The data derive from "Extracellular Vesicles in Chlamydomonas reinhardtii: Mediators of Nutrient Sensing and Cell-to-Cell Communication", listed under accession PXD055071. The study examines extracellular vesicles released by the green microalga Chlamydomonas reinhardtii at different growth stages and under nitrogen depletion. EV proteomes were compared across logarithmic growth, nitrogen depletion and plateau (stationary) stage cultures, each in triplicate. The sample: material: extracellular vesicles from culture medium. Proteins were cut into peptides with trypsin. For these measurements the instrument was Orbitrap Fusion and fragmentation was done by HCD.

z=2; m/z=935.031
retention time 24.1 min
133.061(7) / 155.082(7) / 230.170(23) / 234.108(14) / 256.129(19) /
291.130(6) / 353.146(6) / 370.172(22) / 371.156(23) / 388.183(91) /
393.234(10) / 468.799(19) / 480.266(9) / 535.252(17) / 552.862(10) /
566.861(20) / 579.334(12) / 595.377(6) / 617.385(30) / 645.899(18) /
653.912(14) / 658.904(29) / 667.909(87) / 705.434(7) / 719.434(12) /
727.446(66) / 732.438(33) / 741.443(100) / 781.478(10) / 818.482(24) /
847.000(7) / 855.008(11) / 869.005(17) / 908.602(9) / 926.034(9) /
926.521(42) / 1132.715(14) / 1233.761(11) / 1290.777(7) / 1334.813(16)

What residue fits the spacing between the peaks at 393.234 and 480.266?
The step is 87.032; serine (S) has residue mass 87.032 and matches it.

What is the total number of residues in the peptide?
Number of residues: 13.

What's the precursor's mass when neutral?
1868.047 Da, where the mass equals 2 times (m/z − 1.00728).

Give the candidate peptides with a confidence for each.
[TMT6plex]-YSVK[TMT6plex]PVTTFPGTN [firm]

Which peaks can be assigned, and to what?
b9²⁺ (741.44) | y4 (388.18) | b8²⁺ (667.91) | parent-NH3²⁺ (926.52) | b9-H2O²⁺ (732.44) | b7²⁺ (617.39) | b8-H2O²⁺ (658.90) | b11²⁺ (818.48) | tag ion (230.17) | y4-NH3 (371.16) | y4-H2O (370.17) | b6²⁺ (566.86) | internal PGT (256.13) | y5 (535.25) | b12²⁺ (869.01) | b8 (1334.81) | b6 (1132.72) | y2 (234.11) | b3 (579.33) | b7 (1233.76) | b1 (393.23) | b2 (480.27) | parent-H2O²⁺ (926.03) | y1 (133.06) | internal PG (155.08) | y3 (291.13)

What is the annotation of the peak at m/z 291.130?
The peak at m/z 291.130 belongs to y3, i.e. the last 3 residues (GTN), charge 1+.

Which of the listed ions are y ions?
y1, y2, y3, y4 and y5.

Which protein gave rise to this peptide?
Pherophorin domain-containing protein (CHLRE_05g238650v5, A0A2K3DT03), residues 53 to 65; the same sequence is also encoded elsewhere (other genes: 2).